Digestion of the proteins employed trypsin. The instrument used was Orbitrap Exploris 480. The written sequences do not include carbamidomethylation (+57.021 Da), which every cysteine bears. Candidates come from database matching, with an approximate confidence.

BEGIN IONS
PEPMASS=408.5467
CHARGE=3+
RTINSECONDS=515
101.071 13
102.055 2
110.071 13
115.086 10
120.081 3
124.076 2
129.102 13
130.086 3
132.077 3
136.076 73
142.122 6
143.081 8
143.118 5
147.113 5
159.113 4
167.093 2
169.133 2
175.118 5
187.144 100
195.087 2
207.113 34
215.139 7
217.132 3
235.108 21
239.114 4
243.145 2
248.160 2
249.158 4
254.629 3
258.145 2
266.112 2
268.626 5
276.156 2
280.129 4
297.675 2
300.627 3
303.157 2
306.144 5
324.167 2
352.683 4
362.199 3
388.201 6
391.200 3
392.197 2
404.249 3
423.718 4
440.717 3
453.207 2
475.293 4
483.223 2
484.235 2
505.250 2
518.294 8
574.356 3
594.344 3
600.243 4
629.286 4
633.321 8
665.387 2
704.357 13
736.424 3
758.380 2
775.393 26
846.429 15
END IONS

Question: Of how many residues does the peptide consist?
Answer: 11 residues.

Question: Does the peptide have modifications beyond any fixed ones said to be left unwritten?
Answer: No modification to report.

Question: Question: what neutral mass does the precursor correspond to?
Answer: 1222.618 Da; that is (m/z − 1.00728) times 3.

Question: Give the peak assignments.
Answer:
- 147.113: y1 +K
- 276.156: y2 +E
- 404.249: y3 +K
- 518.294: y4 +N
- 633.321: y5 +D
- 704.357: y6 +A
- 352.683: y6²⁺
- 775.393: y7 +A
- 388.201: y7²⁺
- 846.429: y8 +A
- 423.718: y8²⁺
- 505.250: y9²⁺ +Y
- 215.139: b2 +TI
- 129.102: y1-H2O
- 130.086: y1-NH3
- 258.145: y2-H2O
- 187.144: a2
- 115.086: int AA-CO
- 143.081: int AA
- 207.113: int YA-CO
- 235.108: int YA
- 243.145: int NK
- 306.144: int YAA
- 102.055: imm. E
- 136.076: imm. Y

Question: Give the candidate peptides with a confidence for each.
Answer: TIYAAADNKEK
Confidence: firm
Runners-up: n/a

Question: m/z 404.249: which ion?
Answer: The ion y3 accounts for m/z 404.249: the last 3 residues (KEK), charge 1+.